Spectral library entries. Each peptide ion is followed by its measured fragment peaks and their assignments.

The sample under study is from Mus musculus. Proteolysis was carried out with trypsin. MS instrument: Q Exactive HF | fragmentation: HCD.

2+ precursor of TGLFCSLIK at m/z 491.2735
  m/z:102.055, RelativeIntensity:4
  m/z:110.072, RelativeIntensity:16
  m/z:120.081, RelativeIntensity:34, ion:F immonium
  m/z:123.805, RelativeIntensity:3
  m/z:129.102, RelativeIntensity:19, ion:y1-H2O
  m/z:130.065, RelativeIntensity:4
  m/z:130.086, RelativeIntensity:16, ion:y1-NH3
  m/z:131.081, RelativeIntensity:26, ion:a2
  m/z:136.076, RelativeIntensity:9
  m/z:141.103, RelativeIntensity:6
  m/z:143.118, RelativeIntensity:11, ion:int(GL-CO)
  m/z:147.113, RelativeIntensity:25, ion:y1
  m/z:159.077, RelativeIntensity:47, ion:b2
  m/z:159.091, RelativeIntensity:9
  m/z:171.113, RelativeIntensity:7, ion:int(GL)
  m/z:185.165, RelativeIntensity:6
  m/z:187.107, RelativeIntensity:4
  m/z:191.547, RelativeIntensity:3
  m/z:201.122, RelativeIntensity:4, ion:int(SL)
  m/z:203.048, RelativeIntensity:5
  m/z:227.139, RelativeIntensity:9
  m/z:231.043, RelativeIntensity:4
  m/z:233.165, RelativeIntensity:12
  m/z:244.165, RelativeIntensity:5, ion:a3
  m/z:251.086, RelativeIntensity:4, ion:int(FC)
  m/z:254.150, RelativeIntensity:5, ion:b3-H2O
  m/z:260.197, RelativeIntensity:20, ion:y2
  m/z:272.161, RelativeIntensity:15, ion:b3
  m/z:279.115, RelativeIntensity:5
  m/z:286.123, RelativeIntensity:7, ion:int(CSL-H2O)
  m/z:296.197, RelativeIntensity:4
  m/z:301.334, RelativeIntensity:31
  m/z:304.132, RelativeIntensity:10, ion:int(CSL)
  m/z:320.108, RelativeIntensity:7, ion:int(FCS-H2O)
  m/z:338.117, RelativeIntensity:12, ion:int(FCS)
  m/z:366.652, RelativeIntensity:4
  m/z:376.185, RelativeIntensity:5
  m/z:405.192, RelativeIntensity:6
  m/z:417.215, RelativeIntensity:7, ion:int(CSLI)
  m/z:423.204, RelativeIntensity:9
  m/z:433.190, RelativeIntensity:21
  m/z:451.199, RelativeIntensity:17, ion:int(LFCS)
  m/z:454.262, RelativeIntensity:4
  m/z:460.314, RelativeIntensity:12, ion:y4
  m/z:486.718, RelativeIntensity:4
  m/z:536.285, RelativeIntensity:7
  m/z:546.277, RelativeIntensity:5
  m/z:548.140, RelativeIntensity:4
  m/z:559.305, RelativeIntensity:5
  m/z:563.321, RelativeIntensity:41, ion:y5
  m/z:564.290, RelativeIntensity:7
  m/z:583.394, RelativeIntensity:8
  m/z:643.392, RelativeIntensity:5
  m/z:686.895, RelativeIntensity:7
  m/z:692.380, RelativeIntensity:5, ion:y6-H2O
  m/z:702.639, RelativeIntensity:5
  m/z:710.255, RelativeIntensity:7
  m/z:710.390, RelativeIntensity:100, ion:y6
  m/z:721.690, RelativeIntensity:4
  m/z:792.431, RelativeIntensity:4
  m/z:803.364, RelativeIntensity:10
  m/z:823.480, RelativeIntensity:19, ion:y7
  m/z:880.494, RelativeIntensity:26, ion:y8
  m/z:989.441, RelativeIntensity:6
Est. probability: 0.99